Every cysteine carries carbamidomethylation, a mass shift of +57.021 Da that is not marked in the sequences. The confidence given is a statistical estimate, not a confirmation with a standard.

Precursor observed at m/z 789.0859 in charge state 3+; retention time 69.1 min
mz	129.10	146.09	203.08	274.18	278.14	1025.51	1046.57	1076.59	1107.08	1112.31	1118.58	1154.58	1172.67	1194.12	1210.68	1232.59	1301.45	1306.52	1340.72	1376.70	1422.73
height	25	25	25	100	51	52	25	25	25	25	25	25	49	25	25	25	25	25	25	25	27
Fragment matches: 1025.51 (y9), 1172.67 (y10 +F), 1422.73 (y12 +IH), 1340.72 (b11), 1154.58 (y10-H2O), 274.18 (y2 or b2), 1046.57 (b18++ or y18++)
Likeliest peptide: CIESLLQVIHFPQPLSNDVR
Confidence: 90%
Other possibilities: none in contention
Modifications: only the fixed ones | Formula: C105H169N29O31S | Precursor mass error: +4.2 ppm | Intensity explained: 45% | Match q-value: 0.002 | Observed mass: 2364.236 Da | Order taken from the database: C1-V8, I9-H10, P12-R20

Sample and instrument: Enzyme: trypsin. Fragment masses are of low resolution, good to about 0.5 m/z.